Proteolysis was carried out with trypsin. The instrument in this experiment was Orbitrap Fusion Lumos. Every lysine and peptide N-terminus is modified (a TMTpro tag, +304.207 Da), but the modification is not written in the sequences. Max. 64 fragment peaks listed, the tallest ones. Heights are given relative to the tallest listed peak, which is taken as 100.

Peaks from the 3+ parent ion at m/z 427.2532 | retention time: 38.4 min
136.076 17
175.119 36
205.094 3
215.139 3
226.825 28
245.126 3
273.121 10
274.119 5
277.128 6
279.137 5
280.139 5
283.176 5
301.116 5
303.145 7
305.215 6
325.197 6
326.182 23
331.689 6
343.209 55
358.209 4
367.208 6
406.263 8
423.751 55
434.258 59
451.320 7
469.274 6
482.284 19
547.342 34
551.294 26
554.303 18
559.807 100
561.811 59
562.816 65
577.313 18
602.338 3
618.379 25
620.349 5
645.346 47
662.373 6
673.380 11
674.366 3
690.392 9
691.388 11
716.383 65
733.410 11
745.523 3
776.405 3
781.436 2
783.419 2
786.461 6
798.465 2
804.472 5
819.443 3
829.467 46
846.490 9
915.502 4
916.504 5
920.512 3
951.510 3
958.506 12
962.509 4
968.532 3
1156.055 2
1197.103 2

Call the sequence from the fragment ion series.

The precursor at m/z 427.2532 with charge 3+ has a neutral mass of 1278.738 Da.

y ions in order from the C-terminus, measured from water plus a proton (19.018):
y1 175.119: +156.101 = R
y3 343.209: +168.090 = a mass that would fit A + P
y5 662.373: +319.164 = a mass that would fit R + Y
y6 733.410: +71.037 = A
y7 846.490: +113.080 = L/I
Last y ion to whole peptide (MH+): 433.26 = E with the terminal +304.21

The b series goes from the N-terminus, and its starting value is a proton (1.007):
b1 434.258: +433.251 = E with the terminal +304.21
b2 547.342: +113.084 = L/I
b3 618.379: +71.037 = A
b4 781.436: +163.057 = Y

Across the two ladders, b 781.436 to the complement of y 343.209: 156.11 = R

Result: ELAYR(168.090 Da)R, incomplete where a mass is shown. Leu and Ile weigh the same, so both are written L.

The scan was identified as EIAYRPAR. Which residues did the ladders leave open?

168.090 Da is PA, whose residues add up to 168.090.
The whole peptide comes to 1278.737 Da, against 1278.738 measured.

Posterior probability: 0.99
Matched peaks: 136.08 = Y immonium; 175.12 = y1; 305.22 = whole tag; 325.20 = y3-H2O; 326.18 = y3-NH3; 331.69 = y5(2+); 343.21 = y3; 367.21 = y6(2+); 406.26 = a1; 423.75 = y7(2+); 434.26 = b1; 469.27 = b5(2+); 482.28 = y4-NH3; 547.34 = b2; 618.38 = b3; 645.35 = y5-NH3; 662.37 = y5; 716.38 = y6-NH3; 733.41 = y6; 781.44 = b4; 829.47 = y7-NH3; 846.49 = y7; 920.51 = b5-NH3